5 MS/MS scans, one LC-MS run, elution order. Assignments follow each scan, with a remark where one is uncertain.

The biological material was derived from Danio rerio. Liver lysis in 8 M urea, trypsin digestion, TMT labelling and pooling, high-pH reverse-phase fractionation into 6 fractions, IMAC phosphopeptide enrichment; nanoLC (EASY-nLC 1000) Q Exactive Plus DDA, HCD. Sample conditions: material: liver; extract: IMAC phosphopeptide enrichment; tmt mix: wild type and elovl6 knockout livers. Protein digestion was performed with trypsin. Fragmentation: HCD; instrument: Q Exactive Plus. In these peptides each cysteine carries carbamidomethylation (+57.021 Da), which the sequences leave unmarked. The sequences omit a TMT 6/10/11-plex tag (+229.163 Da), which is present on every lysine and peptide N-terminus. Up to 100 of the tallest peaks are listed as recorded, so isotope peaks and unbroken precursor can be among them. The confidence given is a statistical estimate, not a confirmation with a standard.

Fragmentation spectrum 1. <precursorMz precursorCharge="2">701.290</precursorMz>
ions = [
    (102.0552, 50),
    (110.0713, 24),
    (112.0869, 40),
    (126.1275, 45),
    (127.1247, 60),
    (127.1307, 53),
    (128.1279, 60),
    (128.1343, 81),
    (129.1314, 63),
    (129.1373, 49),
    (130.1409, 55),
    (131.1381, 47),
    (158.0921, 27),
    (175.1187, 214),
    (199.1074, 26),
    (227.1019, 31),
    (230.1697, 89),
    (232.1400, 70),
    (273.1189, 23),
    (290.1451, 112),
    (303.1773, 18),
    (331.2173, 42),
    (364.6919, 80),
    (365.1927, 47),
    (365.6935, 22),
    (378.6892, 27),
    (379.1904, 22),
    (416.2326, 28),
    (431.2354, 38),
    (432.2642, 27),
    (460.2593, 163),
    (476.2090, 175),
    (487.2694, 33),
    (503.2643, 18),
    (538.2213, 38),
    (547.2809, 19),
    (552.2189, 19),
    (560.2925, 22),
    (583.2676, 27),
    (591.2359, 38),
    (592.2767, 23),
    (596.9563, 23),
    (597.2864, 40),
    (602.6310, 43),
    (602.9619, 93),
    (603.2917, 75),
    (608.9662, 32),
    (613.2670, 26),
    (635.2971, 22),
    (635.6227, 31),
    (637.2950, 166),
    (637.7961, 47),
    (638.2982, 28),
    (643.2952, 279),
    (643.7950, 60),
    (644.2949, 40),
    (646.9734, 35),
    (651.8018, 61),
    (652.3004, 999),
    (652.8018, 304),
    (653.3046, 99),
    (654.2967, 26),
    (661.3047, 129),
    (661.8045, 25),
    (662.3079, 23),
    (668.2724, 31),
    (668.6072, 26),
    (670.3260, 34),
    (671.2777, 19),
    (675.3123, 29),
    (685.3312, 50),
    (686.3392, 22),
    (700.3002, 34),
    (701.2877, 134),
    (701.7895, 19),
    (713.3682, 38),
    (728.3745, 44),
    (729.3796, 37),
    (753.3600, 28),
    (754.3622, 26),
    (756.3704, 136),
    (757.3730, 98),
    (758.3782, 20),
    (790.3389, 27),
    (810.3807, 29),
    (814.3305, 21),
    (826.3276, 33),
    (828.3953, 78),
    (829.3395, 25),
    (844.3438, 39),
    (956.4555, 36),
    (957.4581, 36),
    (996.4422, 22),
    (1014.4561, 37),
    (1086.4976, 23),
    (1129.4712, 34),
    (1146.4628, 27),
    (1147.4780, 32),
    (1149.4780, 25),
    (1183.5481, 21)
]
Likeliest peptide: TEPSS[Phospho]DGEDR (confidence 0.55); or TEPS[Phospho]SDGEDR (confidence 0.45)
Matched peaks, taking the likeliest candidate: parent-H3PO4^2+ at 652.3004 | parent-H3PO4^2+ isotope at 652.8018 | y1 at 175.1187 | y4 at 476.2090 | b2 at 460.2593 | parent^2+ at 701.2877 | y2 at 290.1451 | parent-H3PO4^2+ 2nd isotope at 653.3046 | intact tag at 230.1697 | tag reporter at 128.1343 | b6-H3PO4 at 828.3953 | tag reporter at 129.1314 | tag reporter at 127.1247 | tag reporter at 128.1279 | tag reporter at 130.1409 | tag reporter at 127.1307 | Imm-E at 102.0552 | tag reporter at 129.1373 | tag reporter at 131.1381 | tag reporter at 126.1275 | b1 at 331.2173 | Imm-R-NH3 at 112.0869 | y8-H3PO4 at 844.3438 | y5 at 591.2359 | b5-H3PO4 at 713.3682 | b8-H3PO4 at 1014.4561 | internal-EP at 227.1019 | y1-NH3 at 158.0921 | a2 at 432.2642 | internal-EP-CO at 199.1074 | y2-NH3 at 273.1189 | parent^2+ isotope at 701.7895

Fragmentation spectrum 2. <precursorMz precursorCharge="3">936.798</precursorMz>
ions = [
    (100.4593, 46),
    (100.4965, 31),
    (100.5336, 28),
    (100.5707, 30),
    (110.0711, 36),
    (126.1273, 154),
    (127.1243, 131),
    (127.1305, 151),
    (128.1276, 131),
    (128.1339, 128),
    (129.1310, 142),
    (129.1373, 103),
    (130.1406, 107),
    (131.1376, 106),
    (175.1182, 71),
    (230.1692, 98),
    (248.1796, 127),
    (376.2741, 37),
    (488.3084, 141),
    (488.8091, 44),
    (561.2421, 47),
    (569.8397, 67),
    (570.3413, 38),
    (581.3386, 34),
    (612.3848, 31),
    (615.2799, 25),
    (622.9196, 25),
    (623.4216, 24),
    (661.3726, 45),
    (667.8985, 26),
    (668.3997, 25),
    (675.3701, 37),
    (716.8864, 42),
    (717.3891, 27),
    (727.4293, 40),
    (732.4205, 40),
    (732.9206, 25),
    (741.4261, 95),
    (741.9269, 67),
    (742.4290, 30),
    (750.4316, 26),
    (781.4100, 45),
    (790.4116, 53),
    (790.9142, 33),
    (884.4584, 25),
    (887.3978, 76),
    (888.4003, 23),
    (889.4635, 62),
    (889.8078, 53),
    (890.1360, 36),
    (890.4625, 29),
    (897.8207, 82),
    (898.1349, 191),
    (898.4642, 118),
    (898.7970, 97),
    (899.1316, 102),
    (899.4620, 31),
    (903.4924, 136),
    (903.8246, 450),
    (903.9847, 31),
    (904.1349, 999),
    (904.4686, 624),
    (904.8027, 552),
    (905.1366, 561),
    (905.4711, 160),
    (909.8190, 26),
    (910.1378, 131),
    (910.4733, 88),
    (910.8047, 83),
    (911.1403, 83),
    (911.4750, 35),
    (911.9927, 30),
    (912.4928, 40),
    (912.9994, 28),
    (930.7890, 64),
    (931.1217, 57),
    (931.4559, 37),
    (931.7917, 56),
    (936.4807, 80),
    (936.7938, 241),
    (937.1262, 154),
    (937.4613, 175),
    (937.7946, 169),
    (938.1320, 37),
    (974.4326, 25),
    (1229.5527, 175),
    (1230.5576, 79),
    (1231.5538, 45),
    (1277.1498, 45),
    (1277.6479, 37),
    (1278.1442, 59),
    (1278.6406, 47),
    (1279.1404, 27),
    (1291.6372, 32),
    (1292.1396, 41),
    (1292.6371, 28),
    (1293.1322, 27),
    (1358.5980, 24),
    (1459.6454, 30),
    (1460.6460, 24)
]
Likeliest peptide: KRYS[Phospho]YLTEPGTSPQTPCER (confidence 0.99)
PTMs: phosphorylation on S4
Formula: C113[13C]8H193N30[15N]2O40PS
Monoisotopic mass: 2807.3719 Da
Bond coverage: 7 of 18
Residues whose order the peaks leave open: K1-L6, P9-T11, P13-T15, P16-E18
Matched peaks: parent-H3PO4^3+ at 904.1349 | parent-H3PO4^3+ isotope at 904.4686 | parent-H3PO4^3+ 3rd isotope at 905.1366 | parent-H3PO4^3+ 2nd isotope at 904.8027 | parent^3+ at 936.7938 | y11 at 1229.5527 | parent^3+ 2nd isotope at 937.4613 | parent^3+ 3rd isotope at 937.7946 | tag reporter at 126.1273 | parent^3+ isotope at 937.1262 | tag reporter at 127.1305 | tag reporter at 129.1310 | b4-H3PO4^2+ at 488.3084 | tag reporter at 128.1276 | tag reporter at 127.1243 | tag reporter at 128.1339 | tag reporter at 130.1406 | tag reporter at 131.1376 | tag reporter at 129.1373 | intact tag at 230.1692 | b8-H3PO4^2+ at 741.4261 | y11 isotope at 1230.5576 | y7 at 887.3978 | y1 at 175.1182 | b5-H3PO4^2+ at 569.8397 | b8-H3PO4^2+ isotope at 741.9269 | parent-H2O^3+ at 930.7890 | parent-H2O^3+ isotope at 931.1217 | parent-H2O^3+ 3rd isotope at 931.7917 | b8^2+ at 790.4116 | y4 at 561.2421 | b8-H2O^2+ at 781.4100 | y11 2nd isotope at 1231.5538 | b4-H3PO4^2+ isotope at 488.8091 | b7-H2O^2+ at 716.8864 | b12-H3PO4^2+ at 912.4928 | b5-H3PO4^2+ isotope at 570.3413 | parent-H2O^3+ 2nd isotope at 931.4559 | b6^2+ at 675.3701 | b8^2+ isotope at 790.9142 | b8-H3PO4^2+ 2nd isotope at 742.4290 | y13 at 1459.6454 | b12-H3PO4^2+ isotope at 912.9994 | b7-H2O^2+ isotope at 717.3891 | y11^2+ at 615.2799 | y8 at 974.4326 | y12 at 1358.5980 | y13 isotope at 1460.6460 | y7 isotope at 888.4003

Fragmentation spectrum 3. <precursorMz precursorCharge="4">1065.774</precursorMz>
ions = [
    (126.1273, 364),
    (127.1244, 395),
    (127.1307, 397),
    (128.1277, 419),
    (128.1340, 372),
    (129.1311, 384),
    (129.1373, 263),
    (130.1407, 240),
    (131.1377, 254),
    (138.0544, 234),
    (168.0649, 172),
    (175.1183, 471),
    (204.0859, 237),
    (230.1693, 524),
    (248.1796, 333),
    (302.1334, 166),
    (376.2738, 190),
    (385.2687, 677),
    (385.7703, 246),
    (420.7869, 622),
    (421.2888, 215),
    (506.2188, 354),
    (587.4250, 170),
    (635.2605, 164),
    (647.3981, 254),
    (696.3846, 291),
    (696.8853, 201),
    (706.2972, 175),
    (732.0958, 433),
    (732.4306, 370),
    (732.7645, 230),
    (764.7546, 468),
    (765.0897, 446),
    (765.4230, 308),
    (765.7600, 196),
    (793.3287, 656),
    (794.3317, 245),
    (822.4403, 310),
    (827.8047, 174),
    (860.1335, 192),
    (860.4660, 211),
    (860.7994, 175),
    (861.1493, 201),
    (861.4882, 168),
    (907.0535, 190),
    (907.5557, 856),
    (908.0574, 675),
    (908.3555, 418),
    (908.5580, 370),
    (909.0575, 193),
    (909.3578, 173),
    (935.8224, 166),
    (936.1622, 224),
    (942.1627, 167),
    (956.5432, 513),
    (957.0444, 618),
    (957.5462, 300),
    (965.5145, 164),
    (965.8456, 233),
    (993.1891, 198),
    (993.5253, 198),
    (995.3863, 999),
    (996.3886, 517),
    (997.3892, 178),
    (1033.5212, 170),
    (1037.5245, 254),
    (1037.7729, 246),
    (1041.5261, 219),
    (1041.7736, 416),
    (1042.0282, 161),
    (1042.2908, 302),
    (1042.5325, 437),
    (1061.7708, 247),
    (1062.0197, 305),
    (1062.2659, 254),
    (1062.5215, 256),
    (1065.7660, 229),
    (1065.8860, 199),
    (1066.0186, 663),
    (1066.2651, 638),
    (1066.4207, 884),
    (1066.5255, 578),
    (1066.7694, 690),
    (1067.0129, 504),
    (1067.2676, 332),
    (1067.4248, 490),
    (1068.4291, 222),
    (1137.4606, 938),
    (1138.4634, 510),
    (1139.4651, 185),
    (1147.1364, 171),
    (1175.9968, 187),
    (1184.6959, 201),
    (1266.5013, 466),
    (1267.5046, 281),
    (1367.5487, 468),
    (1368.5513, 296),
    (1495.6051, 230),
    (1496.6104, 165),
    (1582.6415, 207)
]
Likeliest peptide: KLS[Phospho]APLQDYKPPANTANTSGATEAASDSAESEDR (confidence 0.99)
PTMs: phosphorylation on S3
Formula: C168[13C]12H291N45[15N]3O68P
Monoisotopic mass: 4259.0840 Da
Bond coverage: 15 of 33
Residues whose order the peaks leave open: L2-D8, Y9-K10, P11-T18, G20-A21, S31-D33
Matched peaks: y9 at 995.3863 | y11 at 1137.4606 | b10-H3PO4^2+ at 907.5557 | b3-H3PO4^2+ at 385.2687 | b10-H3PO4^2+ isotope at 908.0574 | parent^4+ isotope at 1066.0186 | y7 at 793.3287 | parent^4+ 2nd isotope at 1066.2651 | b4-H3PO4^2+ at 420.7869 | b10^2+ isotope at 957.0444 | intact tag at 230.1693 | y9 isotope at 996.3886 | b10^2+ at 956.5432 | y11 isotope at 1138.4634 | y1 at 175.1183 | y13 at 1367.5487 | y12 at 1266.5013 | tag reporter at 128.1277 | y8 at 908.3555 | tag reporter at 127.1307 | tag reporter at 127.1244 | tag reporter at 129.1311 | tag reporter at 128.1340 | b10-H3PO4^2+ 2nd isotope at 908.5580 | tag reporter at 126.1273 | y4 at 506.2188 | b10^2+ 2nd isotope at 957.5462 | y13 isotope at 1368.5513 | b8^2+ at 696.3846 | y12 isotope at 1267.5046 | tag reporter at 129.1373 | tag reporter at 131.1377 | b8-H3PO4^2+ at 647.3981 | b3-H3PO4^2+ isotope at 385.7703 | y7 isotope at 794.3317 | tag reporter at 130.1407 | y15 at 1495.6051 | parent^4+ at 1065.7660 | b4-H3PO4^2+ isotope at 421.2888 | y16 at 1582.6415 | b8^2+ isotope at 696.8853 | b10-H3PO4^2+ 3rd isotope at 909.0575 | y11 2nd isotope at 1139.4651 | y9 2nd isotope at 997.3892 | y6 at 706.2972 | y8 isotope at 909.3578 | b1 at 587.4250 | internal-ATE at 302.1334 | y15 isotope at 1496.6104 | y5 at 635.2605

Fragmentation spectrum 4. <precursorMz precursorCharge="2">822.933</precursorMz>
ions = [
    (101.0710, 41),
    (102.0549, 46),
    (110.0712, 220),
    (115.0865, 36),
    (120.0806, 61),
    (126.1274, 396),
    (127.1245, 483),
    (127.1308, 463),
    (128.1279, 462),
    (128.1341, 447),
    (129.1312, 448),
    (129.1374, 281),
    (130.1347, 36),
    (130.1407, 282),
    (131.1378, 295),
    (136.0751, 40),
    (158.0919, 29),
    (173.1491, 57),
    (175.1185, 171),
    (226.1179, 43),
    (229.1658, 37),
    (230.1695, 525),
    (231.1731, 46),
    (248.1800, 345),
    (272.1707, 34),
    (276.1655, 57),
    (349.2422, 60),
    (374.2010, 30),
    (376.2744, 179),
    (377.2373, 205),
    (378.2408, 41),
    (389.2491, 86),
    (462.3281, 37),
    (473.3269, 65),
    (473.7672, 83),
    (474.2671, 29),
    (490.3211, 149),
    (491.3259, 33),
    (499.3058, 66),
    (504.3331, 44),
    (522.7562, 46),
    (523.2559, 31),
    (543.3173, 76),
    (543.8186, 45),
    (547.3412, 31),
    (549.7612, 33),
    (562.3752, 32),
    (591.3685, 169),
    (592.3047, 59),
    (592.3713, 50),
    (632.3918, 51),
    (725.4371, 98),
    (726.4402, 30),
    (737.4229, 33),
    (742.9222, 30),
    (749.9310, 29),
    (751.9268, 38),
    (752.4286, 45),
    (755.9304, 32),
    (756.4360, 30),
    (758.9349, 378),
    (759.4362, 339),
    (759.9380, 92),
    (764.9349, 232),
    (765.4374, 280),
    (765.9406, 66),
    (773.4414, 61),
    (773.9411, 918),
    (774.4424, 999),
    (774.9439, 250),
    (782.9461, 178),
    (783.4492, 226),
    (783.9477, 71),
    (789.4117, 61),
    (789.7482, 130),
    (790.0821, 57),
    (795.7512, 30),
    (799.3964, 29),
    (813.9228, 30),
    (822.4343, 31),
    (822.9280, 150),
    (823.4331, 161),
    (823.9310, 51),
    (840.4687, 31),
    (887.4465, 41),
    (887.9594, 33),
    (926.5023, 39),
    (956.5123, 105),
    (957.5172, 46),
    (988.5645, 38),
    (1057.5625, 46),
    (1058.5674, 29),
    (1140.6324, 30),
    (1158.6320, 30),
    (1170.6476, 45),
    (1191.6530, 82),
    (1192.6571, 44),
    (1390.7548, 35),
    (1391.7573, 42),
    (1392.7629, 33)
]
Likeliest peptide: FITPQATST[Phospho]LTR (confidence 0.85); or FITPQATS[Phospho]TLTR (confidence 0.10)
PTMs: phosphorylation on T9
Formula: C67[13C]4H119N17[15N]O24P
Monoisotopic mass: 1643.8487 Da
Bond coverage: 7 of 11
Residues whose order the peaks leave open: P4-T7, S8-T9
Matched peaks, taking the likeliest candidate: parent-H3PO4^2+ isotope at 774.4424 | parent-H3PO4^2+ at 773.9411 | intact tag at 230.1695 | tag reporter at 127.1245 | tag reporter at 127.1308 | tag reporter at 128.1279 | tag reporter at 129.1312 | tag reporter at 128.1341 | tag reporter at 126.1274 | tag reporter at 131.1378 | tag reporter at 130.1407 | tag reporter at 129.1374 | parent-H3PO4^2+ 2nd isotope at 774.9439 | b1 at 377.2373 | y1 at 175.1185 | b3 at 591.3685 | parent^2+ isotope at 823.4331 | parent^2+ at 822.9280 | b2 at 490.3211 | y9-H3PO4 at 956.5123 | y3 at 389.2491 | Imm-F at 120.0806 | a1 at 349.2422 | y2 at 276.1655 | parent^2+ 2nd isotope at 823.9310 | b3 isotope at 592.3713 | intact tag isotope at 231.1731 | y9-H3PO4 isotope at 957.5172 | y10-H3PO4 at 1057.5625 | y11-H3PO4 at 1170.6476 | b1 isotope at 378.2408 | Imm-Q at 101.0710 | b7 at 988.5645 | a2 at 462.3281 | tag reporter at 130.1347 | b2 isotope at 491.3259 | b9-H3PO4 at 1158.6320 | parent-H2O^2+ at 813.9228 | y10-H3PO4 isotope at 1058.5674 | y1-NH3 at 158.0919

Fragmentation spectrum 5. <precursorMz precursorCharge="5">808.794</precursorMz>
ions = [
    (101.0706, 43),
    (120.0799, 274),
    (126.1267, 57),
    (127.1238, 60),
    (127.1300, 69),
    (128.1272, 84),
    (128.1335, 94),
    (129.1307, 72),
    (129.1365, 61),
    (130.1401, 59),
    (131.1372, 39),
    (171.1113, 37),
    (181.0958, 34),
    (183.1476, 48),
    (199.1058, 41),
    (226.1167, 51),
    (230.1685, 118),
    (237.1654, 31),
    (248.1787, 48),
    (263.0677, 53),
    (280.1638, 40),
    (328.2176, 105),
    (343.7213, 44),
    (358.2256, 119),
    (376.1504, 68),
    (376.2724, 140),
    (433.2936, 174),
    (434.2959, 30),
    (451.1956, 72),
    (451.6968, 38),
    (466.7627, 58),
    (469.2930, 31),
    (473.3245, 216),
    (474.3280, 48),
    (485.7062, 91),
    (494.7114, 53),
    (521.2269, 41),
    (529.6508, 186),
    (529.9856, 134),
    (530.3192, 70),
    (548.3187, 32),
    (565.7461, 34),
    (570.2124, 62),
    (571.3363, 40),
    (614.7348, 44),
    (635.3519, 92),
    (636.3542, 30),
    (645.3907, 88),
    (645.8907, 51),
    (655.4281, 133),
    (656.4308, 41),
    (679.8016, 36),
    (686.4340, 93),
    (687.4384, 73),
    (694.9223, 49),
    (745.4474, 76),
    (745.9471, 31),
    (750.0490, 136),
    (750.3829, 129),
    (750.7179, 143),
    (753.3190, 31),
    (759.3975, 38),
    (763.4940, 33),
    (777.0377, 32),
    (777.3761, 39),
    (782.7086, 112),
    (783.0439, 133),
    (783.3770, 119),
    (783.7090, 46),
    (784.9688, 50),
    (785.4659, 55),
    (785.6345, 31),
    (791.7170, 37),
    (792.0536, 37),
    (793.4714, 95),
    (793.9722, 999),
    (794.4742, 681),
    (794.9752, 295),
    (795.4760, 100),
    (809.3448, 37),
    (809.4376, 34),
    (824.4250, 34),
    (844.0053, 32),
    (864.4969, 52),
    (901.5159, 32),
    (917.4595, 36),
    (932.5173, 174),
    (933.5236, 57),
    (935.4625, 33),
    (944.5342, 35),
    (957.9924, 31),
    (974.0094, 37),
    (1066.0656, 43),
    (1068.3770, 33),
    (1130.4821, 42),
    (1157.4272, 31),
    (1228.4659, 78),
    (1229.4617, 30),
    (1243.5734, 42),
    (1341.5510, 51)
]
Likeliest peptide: QPS[Phospho]M[Oxidation]DDSAALDM[Oxidation]LSSDFSDVPTVKPTVSDGK (confidence 0.95)
PTMs: phosphorylation on S3, oxidation on M4 and oxidation on M12
Formula: C160[13C]12H279N37[15N]3O64PS2
Monoisotopic mass: 4038.9299 Da
Bond coverage: 14 of 30
Residues whose order the peaks leave open: P2-A8, D11-F17, S18-V20, P25-V27
Matched peaks: y11^2+ at 793.9722 | y11^2+ isotope at 794.4742 | y11^2+ 2nd isotope at 794.9752 | Imm-F at 120.0799 | y11^3+ at 529.6508 | y2 at 433.2936 | y7 at 932.5173 | y1 at 376.2724 | y11^3+ isotope at 529.9856 | internal-PTVK at 655.4281 | b1 at 358.2256 | intact tag at 230.1685 | y11^2+ 3rd isotope at 795.4760 | tag reporter at 128.1335 | y4 at 635.3519 | y8^2+ at 645.3907 | tag reporter at 128.1272 | b9 at 1228.4659 | y10^2+ at 745.4474 | tag reporter at 129.1307 | y11^3+ 2nd isotope at 530.3192 | tag reporter at 127.1300 | internal-LDM[Oxidation] at 376.1504 | tag reporter at 129.1365 | tag reporter at 127.1238 | tag reporter at 130.1401 | y7^2+ at 466.7627 | y7 isotope at 933.5236 | tag reporter at 126.1267 | y11-NH3^2+ at 785.4659 | internal-M[Oxidation]D at 263.0677 | b10 at 1341.5510 | y8^2+ isotope at 645.8907 | y11-H2O^2+ at 784.9688 | y9^2+ at 694.9223 | Imm-Q at 101.0706 | b9-H3PO4 at 1130.4821 | b10-H3PO4 at 1243.5734 | internal-PT at 199.1058 | internal-PTVK isotope at 656.4308 | tag reporter at 131.1372 | internal-PT-CO at 171.1113 | y14^2+ at 944.5342 | internal-PT-H2O at 181.0958 | b7-H2O at 1068.3770 | y3 at 548.3187 | b8 at 1157.4272 | y10^2+ isotope at 745.9471 | y4 isotope at 636.3542 | y2 isotope at 434.2959 | b9 isotope at 1229.4617